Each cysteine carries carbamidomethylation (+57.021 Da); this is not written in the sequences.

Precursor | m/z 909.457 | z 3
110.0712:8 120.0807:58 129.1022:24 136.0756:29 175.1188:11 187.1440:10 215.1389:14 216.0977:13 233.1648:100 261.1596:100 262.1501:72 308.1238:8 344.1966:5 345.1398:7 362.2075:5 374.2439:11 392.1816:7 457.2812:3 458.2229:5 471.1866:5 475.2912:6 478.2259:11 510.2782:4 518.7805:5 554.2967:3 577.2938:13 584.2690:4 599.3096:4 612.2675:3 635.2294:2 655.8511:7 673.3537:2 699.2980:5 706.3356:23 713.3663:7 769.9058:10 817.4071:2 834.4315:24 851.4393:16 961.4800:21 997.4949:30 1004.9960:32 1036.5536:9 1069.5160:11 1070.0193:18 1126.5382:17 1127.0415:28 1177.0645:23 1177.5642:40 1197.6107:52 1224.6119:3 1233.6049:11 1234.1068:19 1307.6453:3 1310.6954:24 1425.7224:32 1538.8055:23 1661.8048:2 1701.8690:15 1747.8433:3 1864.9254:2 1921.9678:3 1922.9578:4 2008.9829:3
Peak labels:
  175.1188 y1 +R
  262.1501 y2 +S
  478.2259 y4 +TD
  577.2938 y5 +V
  706.3356 y6 +E
  834.4315 y7 +K
  997.4949 y8 +Y
  1197.6107 y10 +SL
  599.3096 y10 2+
  1310.6954 y11 +I
  655.8511 y11 2+
  1425.7224 y12 +D
  713.3663 y12 2+
  1538.8055 y13 +L
  769.9058 y13 2+
  1701.8690 y14 +Y
  851.4393 y14 2+
  1864.9254 y15 +Y
  1921.9678 y16 +G
  961.4800 y16 2+
  2008.9829 y17 +S
  1004.9960 y17 2+
  1069.5160 y18 2+ +E
  1126.5382 y19 2+ +N
  1177.0645 y20 2+ +T
  1233.6049 y21 2+ +L
  261.1596 b2 +LF
  374.2439 b3 +L
  475.2912 b4 +T
  817.4071 y7-NH3
  457.2812 b4-H2O
  233.1648 a2
  187.1440 LT-CO internal
  215.1389 LT internal
  216.0977 TN internal
  308.1238 SGY internal
  344.1966 FLT-H2O internal
  345.1398 TNE internal
  362.2075 FLT internal
  392.1816 YLD internal
  458.2229 LTNE internal
  471.1866 SGYY internal
  120.0807 immonium F
  136.0756 immonium Y
  1070.0193 y18 2+ isotope
  1127.0415 y19 2+ isotope
  1177.5642 y20 2+ isotope
  1234.1068 y21 2+ isotope
  1922.9578 y16 isotope
Likeliest peptide: LFLTNESGYYLDISLYKEVTDSR
ID confidence: tentative
Not ruled out: LFITNESGYYLDISLYKEVTDSR - tentative
The sequence fits with Ile and with Leu.
Measured neutral mass: 2725.349 Da

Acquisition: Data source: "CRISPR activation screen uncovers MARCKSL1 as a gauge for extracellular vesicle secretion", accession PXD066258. The origin of the sample is Homo sapiens. The peptides come from proteins digested with trypsin. Fragmentation used: HCD.